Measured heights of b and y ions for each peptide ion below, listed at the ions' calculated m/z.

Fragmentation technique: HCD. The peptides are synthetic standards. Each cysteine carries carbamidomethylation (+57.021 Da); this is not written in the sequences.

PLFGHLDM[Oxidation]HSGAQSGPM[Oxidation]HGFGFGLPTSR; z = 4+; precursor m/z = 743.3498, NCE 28
175.119 -- 27 <y1>
211.144 -- 73 <b2>
358.213 -- 22 <b3>
460.251 -- 38 <y4>
532.753 -- 13 <b9 2+>
552.293 -- 16 <b5>
576.269 -- 33 <b10 2+>
588.301 -- 28 <y11 2+>
604.779 -- 13 <b11 2+>
640.298 -- 15 <b12 2+>
644.954 -- 22 <b18 3+>
663.961 -- 38 <b19 3+>
665.377 -- 19 <b6>
681.987 -- 16 <y20 3+>
704.327 -- 33 <b13 2+>
710.346 -- 18 <y13 2+>
730.998 -- 41 <y21 3+>
731.991 -- 16 <b21 3+>
738.856 -- 100 <y14 2+>
776.354 -- 14 <b15 2+>
777.425 -- 14 <y7>
780.404 -- 53 <b7>
782.372 -- 47 <y15 2+>
834.447 -- 54 <y8>
846.402 -- 17 <y16 2+>
871.729 -- 40 <y25 3+>
910.431 -- 50 <y18 2+>
920.752 -- 70 <y26 3+>
953.947 -- 38 <y19 2+>
981.515 -- 32 <y9>
1038.537 -- 33 <y10>

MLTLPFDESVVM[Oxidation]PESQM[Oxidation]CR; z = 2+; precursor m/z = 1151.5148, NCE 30
175.119 -- 2 <y1>
245.132 -- 41 <b2>
335.150 -- 4 <y2>
346.180 -- 67 <b3>
459.264 -- 2 <b4>
482.185 -- 6 <y3>
610.244 -- 5 <y4>
697.276 -- 16 <y5>
826.318 -- 2 <y6>
922.387 -- 26 <y15 2+>
923.371 -- 100 <y7>
978.929 -- 5 <y16 2+>
1034.486 -- 2 <b9>
1070.406 -- 37 <y8>
1133.555 -- 2 <b10>
1169.475 -- 29 <y9>
1268.543 -- 10 <y10>
1355.575 -- 12 <y11>
1484.618 -- 3 <y12>
1599.645 -- 2 <y13>
1843.766 -- 12 <y15>

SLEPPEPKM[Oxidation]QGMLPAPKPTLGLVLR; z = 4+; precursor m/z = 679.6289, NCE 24
175.119 -- 1 <y1>
201.123 -- 33 <b2>
288.203 -- 1 <y2>
330.166 -- 15 <b3>
387.271 -- 1 <y3>
421.271 -- 4 <y12 3+>
427.219 -- 1 <b4>
434.784 -- 3 <y8 2+>
547.358 -- 3 <y10 2+>
557.377 -- 1 <y5>
582.877 -- 1 <y11 2+>
613.351 -- 1 <y17 3+>
631.403 -- 21 <y12 2+>
687.945 -- 2 <y13 2+>
688.400 -- 12 <y19 3+>
727.855 -- 1 <b13 2+>
763.766 -- 20 <y21 3+>
796.117 -- 100 <y22 3+>
839.131 -- 16 <y23 3+>
868.561 -- 3 <y8>
919.523 -- 1 <y17 2+>
1032.097 -- 1 <y19 2+>
1093.709 -- 1 <y10>

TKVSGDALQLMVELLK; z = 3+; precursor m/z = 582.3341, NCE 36
147.113 -- 22 <y1>
230.150 -- 16 <b2>
260.197 -- 28 <y2>
294.653 -- 1 <b6 2+>
329.218 -- 8 <b3>
330.172 -- 3 <b7 2+>
366.720 -- 2 <y6 2+>
373.281 -- 30 <y3>
386.714 -- 2 <b8 2+>
416.250 -- 2 <b4>
450.743 -- 1 <b9 2+>
502.324 -- 37 <y4>
507.285 -- 2 <b10 2+>
588.299 -- 24 <b6>
601.392 -- 58 <y5>
659.336 -- 100 <b7>
732.432 -- 81 <y6>
772.420 -- 40 <b8>
845.516 -- 69 <y7>
900.479 -- 26 <b9>
973.575 -- 19 <y8>
1013.563 -- 7 <b10>
1086.659 -- 2 <y9>

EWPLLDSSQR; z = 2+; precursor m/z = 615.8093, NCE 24
175.119 -- 4 <y1>
316.129 -- 13 <b2>
458.248 -- 100 <y8 2+>
477.242 -- 6 <y4>
592.269 -- 14 <y5>
705.353 -- 14 <y6>
818.437 -- 4 <y7>
915.489 -- 46 <y8>